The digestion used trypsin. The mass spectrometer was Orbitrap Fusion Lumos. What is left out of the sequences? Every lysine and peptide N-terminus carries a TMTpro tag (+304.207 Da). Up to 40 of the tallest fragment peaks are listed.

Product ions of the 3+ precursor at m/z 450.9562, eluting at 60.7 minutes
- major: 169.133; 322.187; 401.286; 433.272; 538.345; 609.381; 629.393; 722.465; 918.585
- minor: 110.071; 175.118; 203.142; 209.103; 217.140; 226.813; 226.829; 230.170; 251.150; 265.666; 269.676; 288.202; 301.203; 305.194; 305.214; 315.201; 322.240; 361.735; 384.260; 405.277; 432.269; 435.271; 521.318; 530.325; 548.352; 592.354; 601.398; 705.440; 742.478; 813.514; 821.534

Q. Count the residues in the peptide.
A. It has 9 residues.

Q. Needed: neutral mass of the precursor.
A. By the relation M = (m/z − 1.00728) × 3, M is 1349.847 Da.

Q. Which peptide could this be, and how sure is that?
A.
  QPVIAHLIR 99%

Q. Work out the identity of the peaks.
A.
m/z 433.27: b1
m/z 722.47: y6
m/z 609.38: y5
m/z 629.39: b3
m/z 538.35: y4
m/z 322.19: int(IAH)
m/z 401.29: y3
m/z 918.59: y8
m/z 269.68: y4++
m/z 405.28: a1
m/z 175.12: y1
m/z 110.07: H immonium
m/z 305.21: tag ion
m/z 601.40: a3
m/z 435.27: int(IAHL)
m/z 209.10: int(AH)
m/z 821.53: y7
m/z 288.20: y2
m/z 251.15: int(HL)
m/z 521.32: y4-NH3
m/z 530.33: b2
m/z 305.19: y5++
m/z 742.48: b4
m/z 813.51: b5
m/z 592.35: y5-NH3
m/z 705.44: y6-NH3
m/z 384.26: y3-NH3
m/z 361.74: y6++

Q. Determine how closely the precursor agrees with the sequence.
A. With a calculated m/z of 450.9562, the error comes to 0.0 ppm.